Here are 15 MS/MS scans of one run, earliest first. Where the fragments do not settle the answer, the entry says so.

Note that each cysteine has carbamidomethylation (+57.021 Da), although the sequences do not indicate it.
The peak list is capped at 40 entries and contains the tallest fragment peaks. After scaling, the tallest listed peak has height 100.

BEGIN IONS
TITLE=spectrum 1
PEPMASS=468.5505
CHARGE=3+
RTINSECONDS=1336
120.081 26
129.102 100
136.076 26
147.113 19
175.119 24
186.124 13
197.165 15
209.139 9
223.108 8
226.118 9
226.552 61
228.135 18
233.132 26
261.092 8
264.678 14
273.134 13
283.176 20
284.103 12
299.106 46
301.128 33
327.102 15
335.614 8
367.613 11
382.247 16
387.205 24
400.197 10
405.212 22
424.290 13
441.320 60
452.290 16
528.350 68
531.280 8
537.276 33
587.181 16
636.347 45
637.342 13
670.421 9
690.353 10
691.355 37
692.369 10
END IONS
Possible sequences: {"M(+31.99)YMEM(+15.99)AAPGKVK": "unlikely, 35%", "something else": "likely, 65%"}
Neutral mass: 1402.630 Da
Peaks accounted for: y_1-H2O+ at 129.102; imm Y at 136.076; y_1+ at 147.113; int. APG at 226.118; y_5++ at 264.678; int. PGK at 283.176; a_2+ at 299.106; b_2+ at 327.102; int. PGKV at 382.247; y_5+ at 528.350; b_4+ at 587.181; y_7+ at 670.421

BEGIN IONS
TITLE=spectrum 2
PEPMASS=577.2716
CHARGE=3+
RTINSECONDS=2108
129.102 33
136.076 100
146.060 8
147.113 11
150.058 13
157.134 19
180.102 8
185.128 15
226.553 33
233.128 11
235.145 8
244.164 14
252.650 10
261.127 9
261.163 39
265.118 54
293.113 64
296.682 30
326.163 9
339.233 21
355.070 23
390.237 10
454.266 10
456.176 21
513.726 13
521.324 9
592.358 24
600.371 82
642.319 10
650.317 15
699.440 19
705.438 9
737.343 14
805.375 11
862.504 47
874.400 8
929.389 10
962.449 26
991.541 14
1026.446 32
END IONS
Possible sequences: {"WRPW(+15.99)YSTSGTTM(+15.99)PK": "unlikely, 30%", "W(+15.99)RPWYSTSGTTM(+15.99)PK": "unlikely, 5%", "something else": "likely, 65%"}
The peaks do not settle the modification site.
Neutral mass: 1728.793 Da
Peaks accounted for (best match): y_1-H2O+ at 129.102; imm Y at 136.076; y_1+ at 147.113; y_2+ at 244.164; b_2-NH3+ at 326.163; b_4+ at 642.319; y_6+ at 650.317; y_7+ at 737.343; b_5+ at 805.375; b_6-H2O+ at 874.400

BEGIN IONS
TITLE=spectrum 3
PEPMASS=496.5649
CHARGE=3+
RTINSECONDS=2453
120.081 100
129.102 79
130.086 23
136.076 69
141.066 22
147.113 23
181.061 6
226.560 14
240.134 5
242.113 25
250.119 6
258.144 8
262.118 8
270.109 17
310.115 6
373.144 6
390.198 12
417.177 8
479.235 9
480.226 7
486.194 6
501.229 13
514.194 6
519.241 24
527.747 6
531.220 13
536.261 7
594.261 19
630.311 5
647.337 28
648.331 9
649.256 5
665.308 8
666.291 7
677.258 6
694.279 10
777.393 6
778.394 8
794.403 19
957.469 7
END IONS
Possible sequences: {"GTE(-18.01)FNYFKENEK": "possible, 50%", "GT(-18.01)EFNYFKENEK": "unlikely, 35%", "something else": "unlikely, 15%"}
The peaks do not settle the modification site.
Neutral mass: 1486.673 Da
Peaks accounted for (best match): imm F at 120.081; y_1-H2O+ at 129.102; y_1-NH3+ at 130.086; imm Y at 136.076; b_2-H2O+ at 141.066; y_1+ at 147.113; a_3+ at 242.113; y_2-H2O+ at 258.144; int. FN at 262.118; b_3+ at 270.109; y_3+ at 390.198; b_4+ at 417.177; y_7++ at 479.235; y_4-H2O+ at 501.229; b_5-NH3+ at 514.194; y_4+ at 519.241; y_8-NH3++ at 527.747; b_5+ at 531.220; y_8++ at 536.261; y_5-NH3+ at 630.311; y_5+ at 647.337; y_10++ at 665.308; a_6+ at 666.291; b_6-NH3+ at 677.258; b_6+ at 694.279; y_6+ at 794.403; y_7+ at 957.469

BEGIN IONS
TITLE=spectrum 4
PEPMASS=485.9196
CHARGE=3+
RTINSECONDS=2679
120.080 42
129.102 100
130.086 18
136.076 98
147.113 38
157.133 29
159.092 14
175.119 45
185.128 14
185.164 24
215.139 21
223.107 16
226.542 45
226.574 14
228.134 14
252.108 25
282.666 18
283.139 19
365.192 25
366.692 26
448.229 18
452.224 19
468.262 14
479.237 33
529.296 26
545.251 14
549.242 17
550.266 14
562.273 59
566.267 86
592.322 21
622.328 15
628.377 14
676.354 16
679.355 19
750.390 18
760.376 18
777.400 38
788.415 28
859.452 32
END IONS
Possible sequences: {"INHNINALNSW(+3.99)R": "probable, 85%", "something else": "unlikely, 15%"}
Calculated mass: 1454.7379 Da | Mass error: -0.6 ppm | Backbone bonds with an ion: 9 of 11 | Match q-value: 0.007 | Neutral mass: 1454.737 Da | Residues whose order the peaks leave open: I1-N2, S10-W11
Peaks accounted for: imm W at 159.092; y_1+ at 175.119; b_2+ at 228.134; b_3+ at 365.192; y_6-H2O++ at 366.692; y_3+ at 452.224; b_4+ at 479.237; y_4-NH3+ at 549.242; y_4+ at 566.267; b_5+ at 592.322; y_5+ at 679.355; y_6+ at 750.390; b_7-NH3+ at 760.376; b_7+ at 777.400

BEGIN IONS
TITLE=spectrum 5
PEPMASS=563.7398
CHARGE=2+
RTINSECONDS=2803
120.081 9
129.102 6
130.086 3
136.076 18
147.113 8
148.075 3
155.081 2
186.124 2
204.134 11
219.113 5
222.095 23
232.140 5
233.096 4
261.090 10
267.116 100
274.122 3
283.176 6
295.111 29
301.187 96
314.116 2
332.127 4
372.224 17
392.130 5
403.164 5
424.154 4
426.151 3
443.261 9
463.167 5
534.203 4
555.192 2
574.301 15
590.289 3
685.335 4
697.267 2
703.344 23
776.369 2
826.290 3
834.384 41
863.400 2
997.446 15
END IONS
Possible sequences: {"MYM(+15.99)E(-18.01)MAAPGK": "likely, 80%", "something else": "unlikely, 20%"}
Neutral mass: 1125.465 Da
Peaks accounted for: y_1-H2O+ at 129.102; y_1-NH3+ at 130.086; imm Y at 136.076; y_1+ at 147.113; int. PG at 155.081; y_2-H2O+ at 186.124; y_2+ at 204.134; a_2+ at 267.116; int. MAA at 274.122; y_3-H2O+ at 283.176; b_2+ at 295.111; y_3+ at 301.187; int. E(-18.01)MA at 314.116; y_4+ at 372.224; y_5+ at 443.261; y_6+ at 574.301; y_7+ at 685.335; b_7+ at 826.290

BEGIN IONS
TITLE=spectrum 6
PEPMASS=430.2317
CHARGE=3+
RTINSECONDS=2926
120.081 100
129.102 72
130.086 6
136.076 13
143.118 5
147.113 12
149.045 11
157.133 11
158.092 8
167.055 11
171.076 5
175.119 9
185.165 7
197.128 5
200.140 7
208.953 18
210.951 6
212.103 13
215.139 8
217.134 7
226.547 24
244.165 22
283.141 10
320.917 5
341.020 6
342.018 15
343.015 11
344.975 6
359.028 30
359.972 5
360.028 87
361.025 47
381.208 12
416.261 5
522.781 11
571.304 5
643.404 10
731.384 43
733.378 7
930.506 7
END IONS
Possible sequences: {"FPNAKPW(+31.99)QIR": "probable, 90%"}
Calculated mass: 1287.6724 Da | Mass error: +0.7 ppm | Backbone bonds with an ion: 6 of 9 | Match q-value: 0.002 | Neutral mass: 1287.673 Da | Residues whose order the peaks leave open: A4-K5, P6-W7, Q8-I9
Peaks accounted for: imm F at 120.081; y_1-NH3+ at 158.092; y_1+ at 175.119; a_2+ at 217.134; int. PNA at 283.141; y_9+++ at 381.208; y_3+ at 416.261; y_8++ at 522.781; y_9++ at 571.304; y_5+ at 731.384; y_7+ at 930.506

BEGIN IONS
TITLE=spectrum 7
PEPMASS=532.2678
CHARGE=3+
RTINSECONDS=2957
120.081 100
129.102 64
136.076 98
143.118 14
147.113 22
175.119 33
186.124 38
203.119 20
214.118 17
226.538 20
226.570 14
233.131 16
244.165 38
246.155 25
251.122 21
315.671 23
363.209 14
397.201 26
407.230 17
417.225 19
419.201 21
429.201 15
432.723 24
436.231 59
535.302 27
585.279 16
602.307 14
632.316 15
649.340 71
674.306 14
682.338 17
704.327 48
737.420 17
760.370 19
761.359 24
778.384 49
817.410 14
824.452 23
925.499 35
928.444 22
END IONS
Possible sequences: {"M(+15.99)LKEEGIENVW(+3.99)AR": "probable, 90%"}
Calculated mass: 1593.7821 Da | Mass error: -0.3 ppm | Backbone bonds with an ion: 7 of 12 | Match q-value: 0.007 | Neutral mass: 1593.782 Da | Residues whose order the peaks leave open: M1-G6
Peaks accounted for: y_1+ at 175.119; a_2+ at 233.131; y_2+ at 246.155; b_4-NH3++ at 251.122; y_3-NH3+ at 419.201; int. EEGI at 429.201; y_3+ at 436.231; y_4+ at 535.302; y_5-NH3+ at 632.316; y_5+ at 649.340; b_6+ at 704.327; y_6-H2O+ at 760.370; y_6-NH3+ at 761.359; y_6+ at 778.384; b_7+ at 817.410; b_8-H2O+ at 928.444

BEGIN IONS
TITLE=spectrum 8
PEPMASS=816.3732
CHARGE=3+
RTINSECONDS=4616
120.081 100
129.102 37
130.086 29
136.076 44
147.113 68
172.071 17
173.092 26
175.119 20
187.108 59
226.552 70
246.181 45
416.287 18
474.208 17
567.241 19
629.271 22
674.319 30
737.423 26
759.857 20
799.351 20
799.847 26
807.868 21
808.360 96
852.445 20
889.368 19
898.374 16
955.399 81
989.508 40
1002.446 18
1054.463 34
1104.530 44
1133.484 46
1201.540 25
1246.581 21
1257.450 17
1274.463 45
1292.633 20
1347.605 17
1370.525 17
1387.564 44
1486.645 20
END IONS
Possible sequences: {"FPHIDSGTYDIFVGGPDHW(+15.99)DR": "unlikely, 35%", "something else": "likely, 65%"}
Neutral mass: 2446.098 Da
Peaks accounted for: imm F at 120.081; imm Y at 136.076; y_1+ at 175.119; y_3-H2O+ at 474.208; b_10++ at 567.241; y_4+ at 629.271; y_7+ at 898.374; y_8+ at 955.399; y_9+ at 1054.463; b_10+ at 1133.484; y_10+ at 1201.540; b_11+ at 1246.581

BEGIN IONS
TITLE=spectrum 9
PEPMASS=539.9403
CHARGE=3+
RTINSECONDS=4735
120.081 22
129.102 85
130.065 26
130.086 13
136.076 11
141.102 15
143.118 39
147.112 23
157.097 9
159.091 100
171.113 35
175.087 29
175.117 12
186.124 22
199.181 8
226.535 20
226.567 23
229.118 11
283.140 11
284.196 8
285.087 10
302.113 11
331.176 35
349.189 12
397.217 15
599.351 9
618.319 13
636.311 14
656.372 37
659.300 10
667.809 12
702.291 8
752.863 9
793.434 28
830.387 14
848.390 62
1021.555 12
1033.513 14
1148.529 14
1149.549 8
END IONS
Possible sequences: {"IGLWDGKPDTWW(+15.99)K": "unlikely, 35%", "LGLWDGKPDTWW(+15.99)K": "unlikely, 35%", "something else": "unlikely, 30%"}
These differ only by I and L, which have the same mass.
Neutral mass: 1616.799 Da
Peaks accounted for (best match): y_1-H2O+ at 129.102; y_1-NH3+ at 130.086; a_2+ at 143.118; y_1+ at 147.112; imm W at 159.091; b_2+ at 171.113; int. GK at 186.124; b_3+ at 284.196; int. WD at 302.113; y_2-H2O+ at 331.176; y_2+ at 349.189; y_4+ at 636.311; y_10-NH3++ at 659.300; y_10++ at 667.809; int. PDTWW(+15.99) at 702.291; y_12++ at 752.863; y_6-H2O+ at 830.387; y_6+ at 848.390; y_8+ at 1033.513; y_9+ at 1148.529

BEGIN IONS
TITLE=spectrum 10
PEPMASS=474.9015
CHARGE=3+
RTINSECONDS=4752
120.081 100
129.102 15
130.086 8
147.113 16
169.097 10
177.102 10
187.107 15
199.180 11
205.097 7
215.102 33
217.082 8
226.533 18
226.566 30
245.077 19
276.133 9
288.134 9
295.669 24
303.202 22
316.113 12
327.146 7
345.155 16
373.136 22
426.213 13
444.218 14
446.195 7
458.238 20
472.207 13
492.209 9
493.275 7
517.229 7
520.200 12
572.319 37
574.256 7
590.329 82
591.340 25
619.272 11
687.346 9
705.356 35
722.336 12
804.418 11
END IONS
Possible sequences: {"VDEAGFVDPW(+3.99)GVK": "probable, 90%"}
Calculated mass: 1421.6827 Da | Mass error: -0.0 ppm | Backbone bonds with an ion: 8 of 12 | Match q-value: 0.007 | Neutral mass: 1421.683 Da | Residues whose order the peaks leave open: V1-D2, E3-G5, G11-V12
Peaks accounted for: imm F at 120.081; y_1-H2O+ at 129.102; y_1-NH3+ at 130.086; y_1+ at 147.113; int. GF-CO at 177.102; a_2+ at 187.107; int. GF at 205.097; b_2+ at 215.102; int. DE-CO at 217.082; int. DE at 245.077; int. AGF at 276.133; int. PW(+3.99) at 288.134; y_5++ at 295.669; y_3+ at 303.202; int. DEA at 316.113; int. PW(+3.99)G at 345.155; int. DEAG at 373.136; b_5+ at 472.207; y_4+ at 493.275; y_5+ at 590.329; b_6+ at 619.272; y_6-H2O+ at 687.346; y_6+ at 705.356; y_7+ at 804.418

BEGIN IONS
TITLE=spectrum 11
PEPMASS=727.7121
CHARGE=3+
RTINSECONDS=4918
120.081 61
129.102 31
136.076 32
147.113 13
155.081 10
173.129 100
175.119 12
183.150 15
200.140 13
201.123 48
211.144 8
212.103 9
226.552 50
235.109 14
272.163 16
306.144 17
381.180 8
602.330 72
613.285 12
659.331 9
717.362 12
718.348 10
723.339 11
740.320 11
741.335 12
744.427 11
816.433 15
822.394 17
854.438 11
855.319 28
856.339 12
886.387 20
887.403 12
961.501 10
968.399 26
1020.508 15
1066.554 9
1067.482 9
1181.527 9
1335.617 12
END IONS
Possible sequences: {"SIAYAIKVDEAGFVDPW(+15.99)GVK": "possible, 40%", "something else": "possible, 60%"}
Neutral mass: 2180.114 Da
Peaks accounted for: imm F at 120.081; y_1-H2O+ at 129.102; imm Y at 136.076; y_1+ at 147.113; a_2+ at 173.129; b_2+ at 201.123; int. AY at 235.109; b_3+ at 272.163; int. AYA at 306.144; y_5+ at 602.330; y_6+ at 717.362; y_7+ at 816.433; y_9+ at 1020.508; y_12+ at 1335.617

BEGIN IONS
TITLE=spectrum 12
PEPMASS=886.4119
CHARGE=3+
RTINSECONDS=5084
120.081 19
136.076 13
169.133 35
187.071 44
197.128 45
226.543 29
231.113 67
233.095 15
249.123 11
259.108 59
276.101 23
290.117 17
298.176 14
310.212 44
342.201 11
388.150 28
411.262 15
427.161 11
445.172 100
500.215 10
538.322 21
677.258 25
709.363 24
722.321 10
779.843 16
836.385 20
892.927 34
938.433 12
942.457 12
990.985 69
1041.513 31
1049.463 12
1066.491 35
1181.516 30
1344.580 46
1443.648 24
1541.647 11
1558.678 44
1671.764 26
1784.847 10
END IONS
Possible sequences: {"EFE(-18.01)GMTPVLIDVYDQNDNRYEK": "possible, 45%", "E(-18.01)FEGMTPVLIDVYDQNDNRYEK": "possible, 40%", "something else": "unlikely, 15%"}
The peaks do not settle the modification site.
Neutral mass: 2656.214 Da
Peaks accounted for (best match): imm F at 120.081; imm Y at 136.076; int. PV-CO at 169.133; int. PV at 197.128; int. MT at 233.095; a_2+ at 249.123; b_2-H2O+ at 259.108; int. GMT at 290.117; int. TPV at 298.176; int. PVL at 310.212; int. LID at 342.201; b_3+ at 388.150; int. TPVL at 411.262; b_4-H2O+ at 427.161; b_4+ at 445.172; int. PVLID at 538.322; b_6+ at 677.258; y_5+ at 709.363; y_12++ at 779.843; y_13++ at 836.385; y_14++ at 892.927; y_7+ at 938.433; y_15++ at 942.457; y_16++ at 990.985; y_17++ at 1041.513; y_8-NH3+ at 1049.463; y_8+ at 1066.491; y_9+ at 1181.516; y_10+ at 1344.580; y_11+ at 1443.648; y_12-NH3+ at 1541.647; y_12+ at 1558.678; y_13+ at 1671.764; y_14+ at 1784.847

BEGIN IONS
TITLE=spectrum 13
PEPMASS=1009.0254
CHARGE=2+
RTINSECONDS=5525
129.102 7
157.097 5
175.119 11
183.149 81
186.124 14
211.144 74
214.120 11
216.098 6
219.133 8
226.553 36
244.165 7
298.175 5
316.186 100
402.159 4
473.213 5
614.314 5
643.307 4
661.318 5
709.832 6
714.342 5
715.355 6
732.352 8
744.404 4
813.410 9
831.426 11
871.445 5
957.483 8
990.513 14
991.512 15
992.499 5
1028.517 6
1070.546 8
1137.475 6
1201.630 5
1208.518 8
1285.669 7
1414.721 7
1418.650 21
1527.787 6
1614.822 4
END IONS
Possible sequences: {"NVWSIEGSLHFWNLSPK isolated at M+3": "probable, 85%", "something else": "unlikely, 15%"}
Calculated mass: 2013.0108 Da | Backbone bonds with an ion: 8 of 16 | Neutral mass: 2016.036 Da (M+3 peak) | Residues whose order the peaks leave open: N1-V2, G7-L9, H10-F11, W12-S15, P16-K17
Peaks accounted for: y_1-H2O+ at 129.102; a_2+ at 186.124; b_2+ at 214.120; y_2+ at 244.165; y_6+ at 744.404; y_8+ at 1028.517; y_11+ at 1285.669; y_12+ at 1414.721; y_13+ at 1527.787; y_14+ at 1614.822

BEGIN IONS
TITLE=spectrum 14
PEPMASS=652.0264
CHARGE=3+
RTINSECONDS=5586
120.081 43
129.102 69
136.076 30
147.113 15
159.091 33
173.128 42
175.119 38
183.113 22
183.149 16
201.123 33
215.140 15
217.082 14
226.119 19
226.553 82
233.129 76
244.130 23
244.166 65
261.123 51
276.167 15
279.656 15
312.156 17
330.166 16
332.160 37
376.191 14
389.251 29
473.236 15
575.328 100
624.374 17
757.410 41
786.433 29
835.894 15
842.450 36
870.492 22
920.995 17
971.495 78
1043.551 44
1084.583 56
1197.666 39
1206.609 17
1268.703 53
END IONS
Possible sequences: {"LSELDKALLEN(-17.03)GIWITR": "likely, 70%", "something else": "unlikely, 30%"}
Neutral mass: 1953.057 Da
Peaks accounted for: imm W at 159.091; a_2+ at 173.128; y_1+ at 175.119; b_2-H2O+ at 183.113; b_2+ at 201.123; int. IT at 215.140; int. SE at 217.082; int. DK at 244.130; y_2+ at 276.167; y_4-NH3++ at 279.656; b_3-H2O+ at 312.156; b_3+ at 330.166; y_3+ at 389.251; y_4+ at 575.328; b_7+ at 757.410; y_7+ at 842.450; b_8+ at 870.492; y_16++ at 920.995; y_8+ at 971.495; y_9+ at 1084.583; y_10+ at 1197.666; y_11+ at 1268.703

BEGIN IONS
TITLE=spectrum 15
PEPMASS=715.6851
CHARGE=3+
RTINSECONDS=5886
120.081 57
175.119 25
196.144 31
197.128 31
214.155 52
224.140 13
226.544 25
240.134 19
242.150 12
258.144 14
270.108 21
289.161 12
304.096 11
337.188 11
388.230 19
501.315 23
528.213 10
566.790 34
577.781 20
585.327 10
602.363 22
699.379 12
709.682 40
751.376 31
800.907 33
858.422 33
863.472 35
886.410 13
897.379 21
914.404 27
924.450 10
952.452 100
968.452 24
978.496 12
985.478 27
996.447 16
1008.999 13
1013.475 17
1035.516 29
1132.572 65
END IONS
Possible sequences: unidentified
Neutral mass: 2144.033 Da

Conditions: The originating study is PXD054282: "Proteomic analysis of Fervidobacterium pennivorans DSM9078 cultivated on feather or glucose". organism=Fervidobacterium pennivorans DSM 9078. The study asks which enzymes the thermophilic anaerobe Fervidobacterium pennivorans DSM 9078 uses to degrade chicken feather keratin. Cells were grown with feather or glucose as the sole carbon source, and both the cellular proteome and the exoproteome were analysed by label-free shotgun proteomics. Protein digestion was performed with trypsin. Data acquired on Orbitrap Exploris 480.